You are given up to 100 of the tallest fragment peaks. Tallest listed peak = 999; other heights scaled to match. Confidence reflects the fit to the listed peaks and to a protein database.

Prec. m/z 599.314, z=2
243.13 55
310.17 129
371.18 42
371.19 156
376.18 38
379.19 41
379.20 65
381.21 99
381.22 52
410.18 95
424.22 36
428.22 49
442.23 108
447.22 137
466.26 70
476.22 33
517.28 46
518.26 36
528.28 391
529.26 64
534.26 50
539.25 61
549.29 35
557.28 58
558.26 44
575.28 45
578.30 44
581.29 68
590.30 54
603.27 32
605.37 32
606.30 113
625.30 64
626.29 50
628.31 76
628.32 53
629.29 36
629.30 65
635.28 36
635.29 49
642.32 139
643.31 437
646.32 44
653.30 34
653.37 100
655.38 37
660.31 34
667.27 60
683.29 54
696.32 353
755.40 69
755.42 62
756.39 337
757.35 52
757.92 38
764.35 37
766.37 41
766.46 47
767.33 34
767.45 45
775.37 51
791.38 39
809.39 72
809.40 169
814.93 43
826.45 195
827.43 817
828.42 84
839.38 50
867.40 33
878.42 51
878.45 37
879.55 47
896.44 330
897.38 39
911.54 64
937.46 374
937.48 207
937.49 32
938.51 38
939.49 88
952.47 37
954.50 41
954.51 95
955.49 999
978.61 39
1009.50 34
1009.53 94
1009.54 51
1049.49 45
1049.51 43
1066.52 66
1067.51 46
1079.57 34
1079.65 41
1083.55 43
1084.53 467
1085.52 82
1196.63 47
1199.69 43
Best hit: IEQALN(deam)FAYK, 50% or LEQALN(deam)FAYK, 50%
Identified fragments, taking the likeliest candidate: 243.13 = b2; 310.17 = y2; 371.19 = b3; 381.21 = y3; 424.22 = b4-H2O; 428.22 = internal QALN(deam); 442.23 = b4; 447.22 = internal ALN(deam)F; 528.28 = y4; 534.26 = y9-NH3^2+; 590.30 = prec-H2O^2+; 626.29 = y5-NH3; 643.31 = y5; 756.39 = y6; 827.43 = y7; 955.49 = y8; 1066.52 = y9-H2O; 1067.51 = y9-NH3; 1084.53 = y9

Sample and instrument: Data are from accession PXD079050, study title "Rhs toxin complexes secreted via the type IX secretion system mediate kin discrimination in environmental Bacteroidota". Organism(s): Chryseobacterium nematophagum. The peptides come from proteins digested with trypsin. MS used: timsTOF HT.